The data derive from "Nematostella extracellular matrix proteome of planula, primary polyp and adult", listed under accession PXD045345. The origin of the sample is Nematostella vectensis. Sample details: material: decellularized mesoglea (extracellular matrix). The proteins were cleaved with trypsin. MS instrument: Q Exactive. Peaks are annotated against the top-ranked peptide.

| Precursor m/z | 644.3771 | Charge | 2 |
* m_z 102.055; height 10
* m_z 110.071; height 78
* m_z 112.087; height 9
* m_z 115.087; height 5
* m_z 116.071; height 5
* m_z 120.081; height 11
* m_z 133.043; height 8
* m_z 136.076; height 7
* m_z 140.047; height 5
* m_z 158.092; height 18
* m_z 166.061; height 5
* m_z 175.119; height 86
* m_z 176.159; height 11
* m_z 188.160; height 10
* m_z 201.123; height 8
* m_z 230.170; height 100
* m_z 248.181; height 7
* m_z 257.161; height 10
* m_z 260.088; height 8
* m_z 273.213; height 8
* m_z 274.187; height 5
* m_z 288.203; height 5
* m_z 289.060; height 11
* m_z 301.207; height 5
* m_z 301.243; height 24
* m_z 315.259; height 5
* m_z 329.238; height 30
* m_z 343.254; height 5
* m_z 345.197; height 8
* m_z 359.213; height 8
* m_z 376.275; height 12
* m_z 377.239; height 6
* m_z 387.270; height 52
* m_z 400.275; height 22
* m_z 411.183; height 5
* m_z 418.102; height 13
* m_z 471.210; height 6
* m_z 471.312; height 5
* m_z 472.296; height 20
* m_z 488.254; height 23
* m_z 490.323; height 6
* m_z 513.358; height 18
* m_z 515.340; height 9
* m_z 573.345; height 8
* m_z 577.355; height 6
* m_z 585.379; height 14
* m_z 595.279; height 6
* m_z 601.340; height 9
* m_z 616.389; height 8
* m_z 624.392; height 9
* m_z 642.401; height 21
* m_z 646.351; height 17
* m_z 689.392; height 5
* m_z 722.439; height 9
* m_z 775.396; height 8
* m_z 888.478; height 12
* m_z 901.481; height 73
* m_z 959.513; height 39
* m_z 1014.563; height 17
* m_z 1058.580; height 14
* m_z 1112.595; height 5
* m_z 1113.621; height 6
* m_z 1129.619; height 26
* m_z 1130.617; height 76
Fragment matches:
m/z 175.119: y1 +R
m/z 274.187: y2 +V
m/z 387.270: y3 +I
m/z 646.351: y6 +SGD
m/z 775.396: y7 +E
m/z 888.478: y8 +L
m/z 959.513: y9 +A
m/z 329.238: b1 +(tmt)-V
m/z 400.275: b2 +A
m/z 513.358: b3 +L
m/z 642.401: b4 +E
m/z 901.481: b7 +SGD
m/z 1014.563: b8 +I
m/z 158.092: y1-NH3
m/z 257.161: y2-NH3
m/z 624.392: b4-H2O
m/z 301.243: a1
m/z 260.088: int. SGD
m/z 102.055: Imm-E
m/z 112.087: Imm-R-NH3
m/z 230.170: cleaved tag
First choice: (tmt)-VALESGDIVR
Certainty: 99%
PTMs: a TMT 6/10/11-plex tag on the N-terminus | Precursor error: -0.0 ppm | Explained intensity: 53% | Cleavages seen: 7 of 9 | From protein: WD repeat-containing protein 47 (NEMVEDRAFT_v1g98066, A7RYU0) | Protein positions: 6-15 | Taxon: Nematostella vectensis | Measured neutral mass: 1286.740 Da | Residues the ladder does not order: S5-D7